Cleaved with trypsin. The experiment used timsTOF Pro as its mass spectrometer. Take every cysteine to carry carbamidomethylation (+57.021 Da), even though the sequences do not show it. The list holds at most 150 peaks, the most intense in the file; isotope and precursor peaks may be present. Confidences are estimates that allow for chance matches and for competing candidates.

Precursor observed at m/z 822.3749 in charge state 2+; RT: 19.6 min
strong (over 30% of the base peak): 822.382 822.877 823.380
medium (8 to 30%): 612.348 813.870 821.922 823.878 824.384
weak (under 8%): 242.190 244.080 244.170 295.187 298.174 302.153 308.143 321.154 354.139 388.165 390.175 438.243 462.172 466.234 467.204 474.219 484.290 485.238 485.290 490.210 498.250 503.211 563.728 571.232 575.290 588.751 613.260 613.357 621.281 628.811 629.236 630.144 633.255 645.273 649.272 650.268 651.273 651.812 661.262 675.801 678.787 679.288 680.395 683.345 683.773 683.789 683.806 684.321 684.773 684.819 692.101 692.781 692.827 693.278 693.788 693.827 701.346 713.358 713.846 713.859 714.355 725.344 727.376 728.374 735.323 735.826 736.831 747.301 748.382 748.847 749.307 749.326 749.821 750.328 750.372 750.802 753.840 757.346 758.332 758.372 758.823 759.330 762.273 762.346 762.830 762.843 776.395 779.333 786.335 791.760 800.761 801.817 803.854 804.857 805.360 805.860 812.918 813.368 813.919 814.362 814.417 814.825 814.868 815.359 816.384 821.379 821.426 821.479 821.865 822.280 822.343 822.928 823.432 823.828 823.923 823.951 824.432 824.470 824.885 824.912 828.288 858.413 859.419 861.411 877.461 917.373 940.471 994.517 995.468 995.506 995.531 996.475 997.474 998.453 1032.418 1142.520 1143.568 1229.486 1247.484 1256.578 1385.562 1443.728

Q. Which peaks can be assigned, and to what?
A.
b3: 388.165
int QNF: 390.175
y4: 484.290
y8²⁺: 498.250
y5: 612.348
y5 isotope: 613.357
a5: 621.281
b5: 649.272
b11-H2O²⁺: 683.773
y11-NH3²⁺: 684.321
y11-NH3²⁺ isotope: 684.819
b11²⁺: 692.781
y11²⁺: 692.827
b11²⁺ isotope: 693.278
y6: 727.376
y6 isotope: 728.374
b12²⁺: 749.326
b12²⁺ isotope: 749.821
b12²⁺ 2nd isotope: 750.328
b6: 786.335
parent-H2O²⁺: 813.368
parent-NH3²⁺: 813.870
y7: 858.413
y7 isotope: 859.419
b7: 917.373
y8: 995.468
y8 isotope: 996.475
y8 2nd isotope: 997.474
b8: 1032.418
y9: 1142.520
b10-H2O: 1229.486
b10: 1247.484
y10: 1256.578

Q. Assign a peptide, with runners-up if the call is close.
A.
1. MQQNFHMDQSHIK - confident

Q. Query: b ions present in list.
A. b3, b5, b6, b7, b8, b10, b11 and b12.